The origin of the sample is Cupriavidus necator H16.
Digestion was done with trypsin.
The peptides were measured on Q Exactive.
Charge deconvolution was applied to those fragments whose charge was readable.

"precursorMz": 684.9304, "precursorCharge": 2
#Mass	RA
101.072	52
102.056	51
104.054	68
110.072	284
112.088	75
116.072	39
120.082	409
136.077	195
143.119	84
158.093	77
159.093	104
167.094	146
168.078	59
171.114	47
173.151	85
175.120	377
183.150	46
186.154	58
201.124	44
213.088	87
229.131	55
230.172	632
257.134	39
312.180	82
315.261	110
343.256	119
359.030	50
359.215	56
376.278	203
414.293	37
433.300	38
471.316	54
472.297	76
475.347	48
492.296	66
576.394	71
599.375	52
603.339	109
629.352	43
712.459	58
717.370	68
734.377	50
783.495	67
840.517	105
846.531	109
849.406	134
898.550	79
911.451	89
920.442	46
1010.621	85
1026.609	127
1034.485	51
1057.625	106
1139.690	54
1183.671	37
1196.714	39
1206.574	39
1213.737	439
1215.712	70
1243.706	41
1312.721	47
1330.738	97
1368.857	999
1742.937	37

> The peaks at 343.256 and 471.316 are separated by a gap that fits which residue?
Delta = 128.060; match: glutamine (Q) (residue mass 128.059).

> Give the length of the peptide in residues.
12 amino acid residues.

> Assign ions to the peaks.
101.07 → imm. Q
112.09 → imm. R-NH3
158.09 → y1-NH3
175.12 → y1
229.13 → y2-NH3
230.17 → cleaved tag
315.26 → a1
343.26 → b1
471.32 → b2
599.38 → b4
712.46 → b5
783.50 → b6
840.52 → b7
898.55 → y10
1010.62 → b9
1026.61 → y11
1368.86 → precursor

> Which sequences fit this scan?
1. [+229.1629]-LQGALAGLGIAR: 0.99

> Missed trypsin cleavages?
No.

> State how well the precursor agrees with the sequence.
Since the calculated m/z is 684.9299, the error works out to +0.8 ppm.

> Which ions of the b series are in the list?
b1, b2, b4, b5, b6, b7 and b9.